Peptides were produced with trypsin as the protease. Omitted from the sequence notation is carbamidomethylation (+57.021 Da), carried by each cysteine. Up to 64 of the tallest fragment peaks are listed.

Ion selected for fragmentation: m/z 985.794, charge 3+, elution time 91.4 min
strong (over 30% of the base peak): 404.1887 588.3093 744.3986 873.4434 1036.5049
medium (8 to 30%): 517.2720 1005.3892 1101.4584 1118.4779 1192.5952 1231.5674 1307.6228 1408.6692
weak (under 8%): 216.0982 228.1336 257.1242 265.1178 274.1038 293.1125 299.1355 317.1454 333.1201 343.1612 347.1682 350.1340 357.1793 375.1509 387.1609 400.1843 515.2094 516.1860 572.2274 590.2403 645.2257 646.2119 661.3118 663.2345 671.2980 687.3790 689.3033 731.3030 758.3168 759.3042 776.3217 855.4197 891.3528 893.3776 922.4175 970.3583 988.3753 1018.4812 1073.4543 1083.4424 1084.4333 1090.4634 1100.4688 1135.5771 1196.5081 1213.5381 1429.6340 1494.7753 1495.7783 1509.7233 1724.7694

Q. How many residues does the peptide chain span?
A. It contains 29 residues.

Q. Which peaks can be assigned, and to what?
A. 347.1682 -> y3 +GDR | 404.1887 -> y4 +G | 517.2720 -> y5 +I | 588.3093 -> y6 +A | 687.3790 -> y7 +V | 744.3986 -> y8 +G | 873.4434 -> y9 +E | 1036.5049 -> y10 +Y | 1135.5771 -> y11 +V | 1192.5952 -> y12 +G | 1307.6228 -> y13 +D | 1408.6692 -> y14 +T | 1509.7233 -> y15 +T | 333.1201 -> b4 | 663.2345 -> b7 +SNE | 776.3217 -> b8 +L | 891.3528 -> b9 +N(+0.98) | 1005.3892 -> b10 +N | 1118.4779 -> b11 +I | 1231.5674 -> b12 +I | 387.1609 -> y4-NH3 | 516.1860 -> b6-H2O | 645.2257 -> b7-H2O | 646.2119 -> b7-NH3 | 758.3168 -> b8-H2O | 759.3042 -> b8-NH3 | 988.3753 -> b10-NH3 | 1100.4688 -> b11-H2O | 1101.4584 -> b11-NH3 | 1429.6340 -> b14-NH3 | 216.0982 -> internal-SQ | 228.1336 -> internal-NI | 265.1178 -> internal-YE-CO | 274.1038 -> internal-TDG | 293.1125 -> internal-YE | 299.1355 -> internal-SQT-H2O | 317.1454 -> internal-SQT | 343.1612 -> internal-LN(+0.98)N | 350.1340 -> internal-YEG | 357.1793 -> internal-NEL | 375.1509 -> internal-TTDG

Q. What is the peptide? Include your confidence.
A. SGGMSNELN(+0.98)NIISQTTDGVYEGVAIGGDR
How sure: good
Other possibilities: n/a

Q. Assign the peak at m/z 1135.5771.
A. m/z 1135.5771: y11, the last 11 residues (VYEGVAIGGDR), charge 1+.